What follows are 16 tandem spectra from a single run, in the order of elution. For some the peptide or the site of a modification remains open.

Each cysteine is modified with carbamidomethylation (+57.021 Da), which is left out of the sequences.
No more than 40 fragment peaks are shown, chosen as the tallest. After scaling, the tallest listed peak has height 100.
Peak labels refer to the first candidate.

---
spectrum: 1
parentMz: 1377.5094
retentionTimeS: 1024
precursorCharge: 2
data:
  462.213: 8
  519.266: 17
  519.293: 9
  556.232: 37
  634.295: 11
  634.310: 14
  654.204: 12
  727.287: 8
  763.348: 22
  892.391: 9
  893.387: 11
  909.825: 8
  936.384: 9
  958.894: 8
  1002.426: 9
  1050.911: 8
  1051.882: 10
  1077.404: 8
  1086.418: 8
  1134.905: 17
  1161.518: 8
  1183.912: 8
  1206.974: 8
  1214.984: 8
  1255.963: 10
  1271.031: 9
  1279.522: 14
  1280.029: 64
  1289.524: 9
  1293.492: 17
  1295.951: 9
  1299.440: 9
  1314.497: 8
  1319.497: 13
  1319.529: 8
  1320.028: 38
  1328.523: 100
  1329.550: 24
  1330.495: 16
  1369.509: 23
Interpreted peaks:
634.310  y5
763.348  y6 +E
892.391  y7 +E
909.825  y14²⁺
1050.911  y17²⁺ +PGK
936.384  b9
556.232  b6-H3PO4
1295.951  b22-NH3²⁺
1328.523  precursor-H3PO4²⁺
Putative peptide: NGSLDS(ph)PGKQDT(ph)EEDEEEDEKDK
Match probability: 50%
Next best: NGS(ph)LDSPGKQDT(ph)EEDEEEDEKDK - 5%
The site of the modification is ambiguous.

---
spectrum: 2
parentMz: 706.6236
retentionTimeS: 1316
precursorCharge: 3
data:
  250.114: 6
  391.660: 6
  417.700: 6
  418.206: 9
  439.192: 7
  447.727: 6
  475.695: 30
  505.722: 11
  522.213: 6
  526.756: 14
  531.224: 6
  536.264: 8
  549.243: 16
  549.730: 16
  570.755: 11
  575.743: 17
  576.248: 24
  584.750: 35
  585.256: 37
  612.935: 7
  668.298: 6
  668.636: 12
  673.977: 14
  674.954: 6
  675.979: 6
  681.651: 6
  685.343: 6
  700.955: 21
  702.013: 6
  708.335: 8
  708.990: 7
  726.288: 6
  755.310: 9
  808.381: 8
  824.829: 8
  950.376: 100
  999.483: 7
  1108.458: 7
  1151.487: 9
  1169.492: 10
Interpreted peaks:
950.376  y8
475.695  y8²⁺
1108.458  y10 +SA
726.288  y13²⁺ +DLD
391.660  b6²⁺
505.722  b8²⁺ +LD
549.243  b9²⁺ +S
584.750  b10²⁺ +A
755.310  b13²⁺ +PED
439.192  b7-H2O²⁺
999.483  b9-H3PO4
1151.487  b10-NH3
575.743  b10-H2O²⁺
576.248  b10-NH3²⁺
673.977  precursor-H3PO4³⁺
700.955  precursor-NH3³⁺
585.256  b10²⁺+i
Putative peptide: RKNS(ph)TDLDSAPEDPTS(ph)PK
Match probability: 45%
Next best: RKNST(ph)DLDSAPEDPTS(ph)PK - 20%; RKNS(ph)TDLDSAPEDPT(ph)SPK - 15%; RKNST(ph)DLDSAPEDPT(ph)SPK - 5%
The site of the modification is ambiguous.

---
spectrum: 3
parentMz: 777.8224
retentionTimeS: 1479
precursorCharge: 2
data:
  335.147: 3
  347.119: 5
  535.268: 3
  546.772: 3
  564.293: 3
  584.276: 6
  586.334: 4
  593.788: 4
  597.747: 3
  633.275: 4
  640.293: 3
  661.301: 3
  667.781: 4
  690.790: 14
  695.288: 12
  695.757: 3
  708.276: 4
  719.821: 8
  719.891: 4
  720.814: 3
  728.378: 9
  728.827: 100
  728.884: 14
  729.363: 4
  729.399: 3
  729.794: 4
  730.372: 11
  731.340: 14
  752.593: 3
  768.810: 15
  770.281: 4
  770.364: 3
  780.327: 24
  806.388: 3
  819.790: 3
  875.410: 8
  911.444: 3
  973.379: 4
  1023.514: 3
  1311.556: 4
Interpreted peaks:
633.275  y11²⁺
690.790  y12²⁺ +D
347.119  b4
1023.514  y9-H3PO4
584.276  y11-H3PO4²⁺
695.757  b13-H2O²⁺
728.827  precursor-H3PO4²⁺
768.810  precursor-H2O²⁺
Putative peptide: SSDGSLS(ph)HEEDLAK
Match probability: 70%
Next best: SSDGS(ph)LSHEEDLAK - 20%
The site of the modification is ambiguous.

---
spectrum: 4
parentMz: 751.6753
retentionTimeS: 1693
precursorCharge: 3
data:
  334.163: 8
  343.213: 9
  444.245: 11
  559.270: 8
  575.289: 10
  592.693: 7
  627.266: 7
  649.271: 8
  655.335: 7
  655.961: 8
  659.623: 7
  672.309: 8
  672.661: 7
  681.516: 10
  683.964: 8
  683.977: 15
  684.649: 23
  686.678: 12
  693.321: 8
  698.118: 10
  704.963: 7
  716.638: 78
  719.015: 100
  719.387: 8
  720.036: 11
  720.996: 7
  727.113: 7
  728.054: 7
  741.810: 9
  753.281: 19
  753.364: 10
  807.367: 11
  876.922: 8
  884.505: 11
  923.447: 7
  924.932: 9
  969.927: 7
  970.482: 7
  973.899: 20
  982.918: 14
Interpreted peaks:
444.245  y4
559.270  y5 +D
884.505  y8 +LVI
741.810  b14²⁺
969.927  b18²⁺
655.335  y6-NH3
627.266  b7-NH3
719.015  precursor-H3PO4³⁺
Putative peptide: KGNAEGSS(ph)DEEGKLVIDEPAK
Match probability: 50%
Next best: KGNAEGS(ph)SDEEGKLVIDEPAK - 35%
The site of the modification is ambiguous.

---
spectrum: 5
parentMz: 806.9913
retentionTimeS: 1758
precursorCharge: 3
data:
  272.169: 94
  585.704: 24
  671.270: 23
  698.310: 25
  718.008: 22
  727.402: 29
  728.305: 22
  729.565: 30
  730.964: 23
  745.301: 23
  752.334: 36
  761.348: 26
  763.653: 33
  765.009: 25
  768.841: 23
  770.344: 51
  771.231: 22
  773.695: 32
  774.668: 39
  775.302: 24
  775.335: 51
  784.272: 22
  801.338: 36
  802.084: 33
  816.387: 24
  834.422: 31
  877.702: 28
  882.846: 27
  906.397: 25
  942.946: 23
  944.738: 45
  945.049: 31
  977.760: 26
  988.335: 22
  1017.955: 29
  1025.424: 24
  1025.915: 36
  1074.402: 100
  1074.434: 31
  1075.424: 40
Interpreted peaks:
272.169  y2 +PR
730.964  y18³⁺
1074.402  b18²⁺
671.270  y11-H2O²⁺
1025.424  b18-H3PO4²⁺
Putative peptide: MPTQSEEEKLS(ph)PS(ph)PTTEDPR
Match probability: 15%
Next best: MPTQS(ph)EEEKLSPS(ph)PTTEDPR - 5%; MPTQS(ph)EEEKLS(ph)PSPTTEDPR - 5%; MPTQSEEEKLSPS(ph)PT(ph)TEDPR - 5%
The site of the modification is ambiguous.

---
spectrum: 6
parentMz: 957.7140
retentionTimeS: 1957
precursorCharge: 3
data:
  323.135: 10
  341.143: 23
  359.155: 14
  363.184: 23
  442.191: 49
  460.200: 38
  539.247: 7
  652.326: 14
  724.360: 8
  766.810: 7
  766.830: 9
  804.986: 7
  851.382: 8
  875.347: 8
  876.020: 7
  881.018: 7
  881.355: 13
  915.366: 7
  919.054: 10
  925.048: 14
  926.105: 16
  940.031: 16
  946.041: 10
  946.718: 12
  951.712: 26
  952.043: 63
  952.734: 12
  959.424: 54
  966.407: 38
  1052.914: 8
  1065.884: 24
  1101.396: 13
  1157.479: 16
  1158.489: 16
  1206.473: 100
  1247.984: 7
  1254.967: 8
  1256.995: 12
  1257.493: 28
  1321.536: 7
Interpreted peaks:
363.184  y3 +ESK
851.382  y7
966.407  y8 +D
1065.884  y17²⁺
1101.396  y18²⁺ +A
1206.473  y20²⁺ +PL
1256.995  y21²⁺ +T
881.018  y22³⁺ +Q
359.155  b3 +ETQ
460.200  b4 +T
766.810  b13²⁺
1254.967  b21²⁺
1321.536  y11-H2O
1157.479  y20-H3PO4²⁺
1247.984  y21-H2O²⁺
341.143  b3-H2O
442.191  b4-H2O
539.247  b5-H2O
652.326  b6-H2O
724.360  b7-NH3
1257.493  b11-NH3
925.048  precursor-H3PO4³⁺
951.712  precursor-H2O³⁺
952.043  precursor-NH3³⁺
881.355  y22³⁺+i
Putative peptide: ETQTPLATHQS(ph)EEDEEDEEMVESK
Match probability: 75%
Next best: ETQTPLAT(ph)HQSEEDEEDEEMVESK - 15%
The site of the modification is ambiguous.

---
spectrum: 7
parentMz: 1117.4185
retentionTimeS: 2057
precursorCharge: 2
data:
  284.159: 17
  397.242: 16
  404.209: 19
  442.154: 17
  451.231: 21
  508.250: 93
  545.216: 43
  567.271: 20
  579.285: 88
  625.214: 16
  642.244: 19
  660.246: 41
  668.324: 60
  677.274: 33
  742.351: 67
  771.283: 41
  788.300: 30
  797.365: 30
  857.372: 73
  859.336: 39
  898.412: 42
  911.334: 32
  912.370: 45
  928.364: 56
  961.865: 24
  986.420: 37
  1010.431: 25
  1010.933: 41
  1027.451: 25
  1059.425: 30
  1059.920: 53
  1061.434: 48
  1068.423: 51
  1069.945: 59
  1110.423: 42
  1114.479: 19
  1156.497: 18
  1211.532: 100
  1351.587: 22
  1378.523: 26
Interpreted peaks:
404.209  y3 +QEK
567.271  y4 +Y
668.324  y5 +T
797.365  y6 +E
898.412  y7 +T
1027.451  y8 +E
1156.497  y9 +E
1010.431  y8-NH3
284.159  b3-H3PO4
397.242  b4-H3PO4
1068.423  precursor-H3PO4²⁺
Putative peptide: LTS(ph)IGS(ph)DEDEETETYQEK
Match probability: 75%
Next best: LT(ph)SIGS(ph)DEDEETETYQEK - 20%
The site of the modification is ambiguous.

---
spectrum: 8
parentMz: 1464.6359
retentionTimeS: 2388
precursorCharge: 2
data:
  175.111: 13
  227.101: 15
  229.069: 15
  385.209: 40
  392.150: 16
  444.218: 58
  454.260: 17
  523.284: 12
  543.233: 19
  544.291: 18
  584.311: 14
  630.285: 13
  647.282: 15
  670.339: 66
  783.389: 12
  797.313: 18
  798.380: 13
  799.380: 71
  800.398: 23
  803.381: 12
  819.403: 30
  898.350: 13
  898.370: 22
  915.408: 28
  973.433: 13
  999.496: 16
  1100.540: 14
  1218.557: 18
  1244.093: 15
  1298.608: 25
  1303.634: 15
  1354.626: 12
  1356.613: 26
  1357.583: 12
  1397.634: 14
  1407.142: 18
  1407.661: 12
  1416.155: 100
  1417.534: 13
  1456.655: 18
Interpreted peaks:
444.218  y4
797.313  y7 +S(ph)SV
898.370  y8 +T
1356.613  y24²⁺
670.339  b6
799.380  b7 +E
973.433  b9 +SS
800.398  y8-H3PO4
915.408  y9-H3PO4
523.284  b5-H2O
Putative peptide: SEPVKEESSELEQPFAQDTS(ph)SVGPDR
Match probability: 40%
Next best: SEPVKEESSELEQPFAQDTSS(ph)VGPDR - 35%; SEPVKEESSELEQPFAQDT(ph)SSVGPDR - 10%
The site of the modification is ambiguous.

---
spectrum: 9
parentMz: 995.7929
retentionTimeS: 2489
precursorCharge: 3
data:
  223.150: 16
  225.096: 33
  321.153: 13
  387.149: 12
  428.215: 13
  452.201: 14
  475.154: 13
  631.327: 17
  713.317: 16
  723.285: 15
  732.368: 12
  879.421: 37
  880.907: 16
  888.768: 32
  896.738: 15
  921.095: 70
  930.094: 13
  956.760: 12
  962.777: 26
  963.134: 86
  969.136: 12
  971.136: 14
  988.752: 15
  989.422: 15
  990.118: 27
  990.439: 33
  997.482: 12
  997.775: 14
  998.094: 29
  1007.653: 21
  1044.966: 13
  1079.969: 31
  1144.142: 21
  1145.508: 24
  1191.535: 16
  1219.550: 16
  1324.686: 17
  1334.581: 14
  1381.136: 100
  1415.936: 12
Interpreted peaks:
1381.136  y23²⁺
921.095  y23³⁺
225.096  b2 +SH
879.421  b8
1191.535  b20²⁺
1044.966  y17-H2O²⁺
732.368  b7-H2O
963.134  precursor-H3PO4³⁺
990.118  precursor-NH3³⁺
Putative peptide: SHPEVSIEHLGQVVQCS(ph)REEGLVCR
Match probability: 50%
Next best: SHPEVS(ph)IEHLGQVVQCSREEGLVCR - 5%
The site of the modification is ambiguous.

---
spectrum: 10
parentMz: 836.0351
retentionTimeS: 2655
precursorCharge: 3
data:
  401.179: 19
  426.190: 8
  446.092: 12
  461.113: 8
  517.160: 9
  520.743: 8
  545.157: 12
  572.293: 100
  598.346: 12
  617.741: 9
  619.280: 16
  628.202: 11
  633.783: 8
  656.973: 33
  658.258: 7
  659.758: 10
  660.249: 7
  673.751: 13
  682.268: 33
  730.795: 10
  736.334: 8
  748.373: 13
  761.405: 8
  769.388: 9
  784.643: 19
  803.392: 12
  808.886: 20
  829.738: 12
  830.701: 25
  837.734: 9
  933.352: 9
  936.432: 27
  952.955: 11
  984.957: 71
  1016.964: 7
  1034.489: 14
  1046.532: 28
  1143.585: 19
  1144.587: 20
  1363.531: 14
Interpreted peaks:
598.346  y6
1046.532  y10
1143.585  y11 +P
572.293  y11²⁺
628.202  b5
1363.531  b13
803.392  precursor-H3PO4³⁺
1144.587  y11+i
Putative peptide: EPGY(ph)TPPGAGNQNPPGMYPVTGPK
Match probability: 50%
Next best: EPGYT(ph)PPGAGNQNPPGMYPVTGPK - 10%
The site of the modification is ambiguous.

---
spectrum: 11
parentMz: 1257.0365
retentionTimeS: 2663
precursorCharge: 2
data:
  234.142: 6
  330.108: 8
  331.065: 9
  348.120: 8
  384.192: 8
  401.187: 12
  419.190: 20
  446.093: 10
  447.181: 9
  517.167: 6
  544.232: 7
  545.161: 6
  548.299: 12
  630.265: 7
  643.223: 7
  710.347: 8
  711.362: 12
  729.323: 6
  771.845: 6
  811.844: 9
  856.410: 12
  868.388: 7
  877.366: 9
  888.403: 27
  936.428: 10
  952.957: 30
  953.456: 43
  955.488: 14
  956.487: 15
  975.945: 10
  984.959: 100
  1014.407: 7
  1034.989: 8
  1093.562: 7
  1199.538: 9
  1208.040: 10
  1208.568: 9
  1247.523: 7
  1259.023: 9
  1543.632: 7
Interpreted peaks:
234.142  y2 +SK
548.299  y5 +SNI
711.362  y6 +Y
955.488  y8 +PF
936.428  y16²⁺
984.959  y17²⁺ +P
331.065  b2 +S(ph)Y
446.093  b3 +D
545.161  b4 +V
952.957  y17-CH4SO²⁺
975.945  y17-H2O²⁺
348.120  b3-H3PO4
447.181  b4-H3PO4
544.232  b5-H3PO4
517.167  a4
1208.040  precursor-H3PO4²⁺
953.456  y17-CH4SO²⁺+i
956.487  y8+i
Putative peptide: S(ph)YDVPPPPM(ox)EPDHPFYSNISK
Match probability: 90%
Calculated mass: 2512.0658 Da | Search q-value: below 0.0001

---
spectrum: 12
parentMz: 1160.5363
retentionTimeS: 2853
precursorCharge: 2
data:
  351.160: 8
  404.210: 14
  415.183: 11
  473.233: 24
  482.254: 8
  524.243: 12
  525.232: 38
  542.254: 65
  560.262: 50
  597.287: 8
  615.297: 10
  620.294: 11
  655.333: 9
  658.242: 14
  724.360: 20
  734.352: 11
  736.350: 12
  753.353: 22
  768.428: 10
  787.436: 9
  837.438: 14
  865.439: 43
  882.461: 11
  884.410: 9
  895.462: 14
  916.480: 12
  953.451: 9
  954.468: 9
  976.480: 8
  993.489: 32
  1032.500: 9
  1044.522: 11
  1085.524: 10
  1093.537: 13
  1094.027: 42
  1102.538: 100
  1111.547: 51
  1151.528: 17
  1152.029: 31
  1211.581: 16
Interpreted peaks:
404.210  y3 +QEK
658.242  y5 +SS(ph)
884.410  y7 +LL
953.451  y16²⁺
415.183  b4
615.297  b6 +IS
865.439  b8 +HL
993.489  b9 +Q
473.233  y4-H3PO4
560.262  y5-H3PO4
1044.522  y9-H3PO4
597.287  b6-H2O
734.352  b7-H2O
976.480  b9-NH3
1032.500  b10-H2O
1111.547  precursor-H3PO4²⁺
1151.528  precursor-H2O²⁺
1152.029  precursor-NH3²⁺
Putative peptide: EGLDISHLQGQEELLSS(ph)QEK
Match probability: 80%
Next best: EGLDISHLQGQEELLS(ph)SQEK - 5%
The site of the modification is ambiguous.

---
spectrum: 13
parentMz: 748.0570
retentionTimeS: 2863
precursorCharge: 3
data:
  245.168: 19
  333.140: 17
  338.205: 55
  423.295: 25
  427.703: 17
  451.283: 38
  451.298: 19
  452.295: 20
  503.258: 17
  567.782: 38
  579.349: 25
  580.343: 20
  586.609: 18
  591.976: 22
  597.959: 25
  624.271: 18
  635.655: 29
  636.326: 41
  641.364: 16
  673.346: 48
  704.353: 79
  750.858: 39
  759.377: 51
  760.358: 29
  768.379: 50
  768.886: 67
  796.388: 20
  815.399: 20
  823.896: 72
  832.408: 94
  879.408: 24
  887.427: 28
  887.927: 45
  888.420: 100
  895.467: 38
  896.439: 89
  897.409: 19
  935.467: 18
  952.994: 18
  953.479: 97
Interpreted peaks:
796.388  y7
895.467  y8 +V
704.353  y12²⁺
768.379  y13²⁺ +Q
832.408  y14²⁺ +Q
896.439  y15²⁺ +Q
952.994  y16²⁺ +L
635.655  y16³⁺
338.205  b3 +(pyro)-QLL
451.298  b4 +L
579.349  b5 +Q
503.258  y9-H2O²⁺
567.782  y10-NH3²⁺
759.377  y13-H2O²⁺
823.896  y14-NH3²⁺
887.427  y15-H2O²⁺
887.927  y15-NH3²⁺
423.295  a4
768.886  y13²⁺+i
Putative peptide: (pyro)-QLLLQQQQQQQVSGLKS(ph)PK
Match probability: 70%
Next best: (pyro)-QLLLQQQQQQQVS(ph)GLKSPK - 20%
The site of the modification is ambiguous.

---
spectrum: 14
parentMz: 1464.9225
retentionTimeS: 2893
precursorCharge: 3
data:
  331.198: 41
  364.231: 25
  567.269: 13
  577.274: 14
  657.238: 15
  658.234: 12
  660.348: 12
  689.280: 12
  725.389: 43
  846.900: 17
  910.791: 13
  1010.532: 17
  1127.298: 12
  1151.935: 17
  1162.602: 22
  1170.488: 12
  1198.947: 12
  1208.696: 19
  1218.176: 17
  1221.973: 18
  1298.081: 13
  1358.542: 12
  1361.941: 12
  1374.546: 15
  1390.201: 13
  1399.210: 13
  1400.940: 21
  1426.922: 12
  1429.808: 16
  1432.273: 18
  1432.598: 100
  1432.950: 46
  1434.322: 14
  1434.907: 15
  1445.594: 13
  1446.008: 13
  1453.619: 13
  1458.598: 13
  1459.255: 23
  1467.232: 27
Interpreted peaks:
331.198  y3 +PSK
660.348  y6 +TLD
364.231  b3 +IIH
725.389  b6 +FVD
1010.532  b9 +GDI
1432.273  precursor-H3PO4³⁺
1459.255  precursor-NH3³⁺
Putative peptide: IIHFVDGDIM(ox)EEYSTEEEEEEEKEEQS(ph)TNS(ph)TLDPSK
Match probability: 10%
Next best: IIHFVDGDIM(ox)EEYS(ph)TEEEEEEEKEEQS(ph)TNSTLDPSK - 10%; IIHFVDGDIM(ox)EEYS(ph)TEEEEEEEKEEQSTNS(ph)TLDPSK - 10%
The site of the modification is ambiguous.

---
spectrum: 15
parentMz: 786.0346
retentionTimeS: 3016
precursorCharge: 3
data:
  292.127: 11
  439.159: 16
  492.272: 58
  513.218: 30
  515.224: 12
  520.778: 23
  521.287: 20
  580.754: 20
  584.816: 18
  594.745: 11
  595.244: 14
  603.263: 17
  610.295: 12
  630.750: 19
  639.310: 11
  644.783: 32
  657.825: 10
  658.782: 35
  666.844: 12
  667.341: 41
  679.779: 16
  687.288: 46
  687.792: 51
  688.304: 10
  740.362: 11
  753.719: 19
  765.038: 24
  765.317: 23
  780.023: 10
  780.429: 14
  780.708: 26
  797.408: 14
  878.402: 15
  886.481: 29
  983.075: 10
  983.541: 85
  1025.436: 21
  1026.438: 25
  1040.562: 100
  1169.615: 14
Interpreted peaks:
886.481  y8
983.541  y9 +P
492.272  y9²⁺
1040.562  y10 +G
520.778  y10²⁺
584.816  y11²⁺ +Q
765.317  b7
878.402  b8 +L
1025.436  b9 +M(ox)
513.218  b9²⁺
594.745  b10²⁺ +Y
658.782  b11²⁺ +Q
687.288  b12²⁺ +G
657.825  y12-NH3²⁺
667.341  b7-H3PO4
780.429  b8-H3PO4
292.127  int(YQ)
595.244  b10²⁺+i
687.792  b12²⁺+i
1026.438  b9+i
Putative peptide: GSKS(ph)PDLLM(ox)YQGPPDTAEIIK
Match probability: 75%
Next best: GS(ph)KSPDLLM(ox)YQGPPDTAEIIK - 15%
The site of the modification is ambiguous.

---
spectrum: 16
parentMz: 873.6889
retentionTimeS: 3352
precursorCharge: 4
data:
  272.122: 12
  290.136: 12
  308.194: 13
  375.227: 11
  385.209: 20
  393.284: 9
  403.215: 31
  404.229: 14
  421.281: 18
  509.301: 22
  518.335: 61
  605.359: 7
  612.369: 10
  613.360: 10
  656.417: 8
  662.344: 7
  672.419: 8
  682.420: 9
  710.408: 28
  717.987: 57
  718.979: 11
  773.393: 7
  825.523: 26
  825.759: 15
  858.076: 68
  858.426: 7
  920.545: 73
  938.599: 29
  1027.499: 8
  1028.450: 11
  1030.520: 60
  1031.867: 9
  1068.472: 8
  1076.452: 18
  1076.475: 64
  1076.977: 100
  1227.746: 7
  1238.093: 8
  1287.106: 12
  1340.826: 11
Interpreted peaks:
612.369  y11²⁺
1076.475  y19²⁺
717.987  y19³⁺
1238.093  y22²⁺ +PLL
858.076  y23³⁺ +P
1030.520  y28³⁺
290.136  b3 +TST
403.215  b4 +L
710.408  b7 +PPL
920.545  b9 +PL
1227.746  b12 +PPL
1340.826  b13 +L
1027.499  y19-H3PO4²⁺
272.122  b3-H2O
385.209  b4-H2O
308.194  int(LPP)
421.281  int(LPPL)
518.335  int(PPLPL)
1076.977  y19²⁺+i
Putative peptide: TSTLPPLPLPPLLPGDDDM(ox)DS(ph)PKETLPSKPVK
Match probability: 80%
Next best: TSTLPPLPLPPLLPGDDDM(ox)DSPKETLPS(ph)KPVK - 5%
The site of the modification is ambiguous.

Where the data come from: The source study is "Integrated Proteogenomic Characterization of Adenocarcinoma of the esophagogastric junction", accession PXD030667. The sample under study is from Homo sapiens. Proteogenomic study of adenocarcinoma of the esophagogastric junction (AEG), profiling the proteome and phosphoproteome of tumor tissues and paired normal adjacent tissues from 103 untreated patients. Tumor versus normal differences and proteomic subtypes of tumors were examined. Proteins were digested with trypsin. Run on autoflex.